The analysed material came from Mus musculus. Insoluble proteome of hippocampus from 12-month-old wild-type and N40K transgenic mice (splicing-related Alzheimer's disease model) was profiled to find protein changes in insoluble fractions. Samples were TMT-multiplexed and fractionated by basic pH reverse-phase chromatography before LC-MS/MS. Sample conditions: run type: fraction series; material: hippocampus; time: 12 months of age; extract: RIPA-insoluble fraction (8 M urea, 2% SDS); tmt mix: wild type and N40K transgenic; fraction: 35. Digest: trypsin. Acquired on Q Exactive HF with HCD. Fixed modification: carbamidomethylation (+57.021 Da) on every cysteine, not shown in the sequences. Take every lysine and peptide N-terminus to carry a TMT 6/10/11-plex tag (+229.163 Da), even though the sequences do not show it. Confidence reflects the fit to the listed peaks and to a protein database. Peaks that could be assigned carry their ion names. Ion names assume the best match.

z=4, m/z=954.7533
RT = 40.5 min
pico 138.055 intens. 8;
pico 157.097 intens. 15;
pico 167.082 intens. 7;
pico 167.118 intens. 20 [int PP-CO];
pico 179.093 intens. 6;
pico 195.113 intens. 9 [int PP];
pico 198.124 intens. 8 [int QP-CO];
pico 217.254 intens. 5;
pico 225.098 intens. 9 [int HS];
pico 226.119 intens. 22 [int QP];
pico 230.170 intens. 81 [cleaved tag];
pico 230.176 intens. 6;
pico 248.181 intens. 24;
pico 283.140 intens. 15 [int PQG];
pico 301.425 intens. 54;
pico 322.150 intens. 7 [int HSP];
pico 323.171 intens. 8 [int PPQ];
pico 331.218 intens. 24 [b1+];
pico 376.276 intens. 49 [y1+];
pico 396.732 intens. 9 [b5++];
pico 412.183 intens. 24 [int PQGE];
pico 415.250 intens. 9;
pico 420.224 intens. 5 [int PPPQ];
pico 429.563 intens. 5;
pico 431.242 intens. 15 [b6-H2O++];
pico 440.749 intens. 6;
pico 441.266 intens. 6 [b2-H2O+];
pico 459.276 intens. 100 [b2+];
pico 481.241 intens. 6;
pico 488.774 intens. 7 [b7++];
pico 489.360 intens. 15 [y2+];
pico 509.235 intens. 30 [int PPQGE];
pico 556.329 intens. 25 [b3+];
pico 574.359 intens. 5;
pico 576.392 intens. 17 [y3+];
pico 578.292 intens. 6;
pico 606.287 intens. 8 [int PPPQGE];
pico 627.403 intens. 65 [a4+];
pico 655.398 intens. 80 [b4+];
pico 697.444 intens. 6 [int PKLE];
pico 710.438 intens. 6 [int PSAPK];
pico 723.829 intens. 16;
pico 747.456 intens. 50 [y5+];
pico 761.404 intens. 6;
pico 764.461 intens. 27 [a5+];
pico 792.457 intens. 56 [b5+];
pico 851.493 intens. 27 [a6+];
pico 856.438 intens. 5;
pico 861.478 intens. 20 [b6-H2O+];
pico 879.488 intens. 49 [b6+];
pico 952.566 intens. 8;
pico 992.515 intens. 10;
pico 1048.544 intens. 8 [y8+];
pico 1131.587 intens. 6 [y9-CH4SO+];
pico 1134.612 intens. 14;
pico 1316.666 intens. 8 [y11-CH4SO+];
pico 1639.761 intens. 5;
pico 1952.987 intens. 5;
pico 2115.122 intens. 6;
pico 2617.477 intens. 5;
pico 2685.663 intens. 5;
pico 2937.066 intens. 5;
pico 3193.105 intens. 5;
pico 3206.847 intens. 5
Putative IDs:
- TQPVHSPPPQGEPSAPKLEGQM(ox)GEDGNSIK 90%
PTMs: oxidation on M22; Theoretical neutral mass: 3814.9768 Da; Precursor mass error: +1.9 ppm; Share of listed intensity explained: 78%; Bonds covered: 12 of 29; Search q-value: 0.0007; Organism: Mus musculus